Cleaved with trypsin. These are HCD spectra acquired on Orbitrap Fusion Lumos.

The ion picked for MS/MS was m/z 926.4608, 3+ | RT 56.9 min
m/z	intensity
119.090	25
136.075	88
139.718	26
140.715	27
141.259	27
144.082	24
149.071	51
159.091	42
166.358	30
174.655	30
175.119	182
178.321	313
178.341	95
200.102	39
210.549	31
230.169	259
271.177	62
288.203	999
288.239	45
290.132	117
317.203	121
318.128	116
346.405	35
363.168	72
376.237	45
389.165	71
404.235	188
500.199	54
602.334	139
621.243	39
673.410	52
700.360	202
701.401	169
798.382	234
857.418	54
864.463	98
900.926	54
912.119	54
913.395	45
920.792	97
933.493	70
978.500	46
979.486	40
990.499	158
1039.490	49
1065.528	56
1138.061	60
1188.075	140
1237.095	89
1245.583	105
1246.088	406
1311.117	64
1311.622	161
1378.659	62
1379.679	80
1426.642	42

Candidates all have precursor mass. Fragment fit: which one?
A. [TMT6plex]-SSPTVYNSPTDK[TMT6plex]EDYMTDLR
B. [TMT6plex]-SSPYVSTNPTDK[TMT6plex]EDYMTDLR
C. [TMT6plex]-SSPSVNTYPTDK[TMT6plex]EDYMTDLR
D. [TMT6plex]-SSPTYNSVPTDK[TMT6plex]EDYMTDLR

A; [TMT6plex]-SSPTVYNSPTDK[TMT6plex]EDYMTDLR. Counting the matched b and y ions gives 16 for A, 12 for B, 12 for C and 13 for D.

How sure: confident
Assignments: [(136.075, "imm(Y)"), (175.119, "y1"), (230.169, "intact tag"), (271.177, "y2-17"), (288.203, "y2"), (317.203, "b1"), (376.237, "a2"), (404.235, "b2"), (602.334, "b4"), (673.410, "a5"), (700.360, "y9^2"), (701.401, "b5"), (798.382, "y6"), (864.463, "b6"), (913.395, "y7"), (920.792, "parent-17^3"), (978.500, "b7"), (990.499, "b14^2"), (1065.528, "b8"), (1188.075, "b17^2"), (1237.095, "b18-17^2"), (1245.583, "b18^2"), (1378.659, "b11")]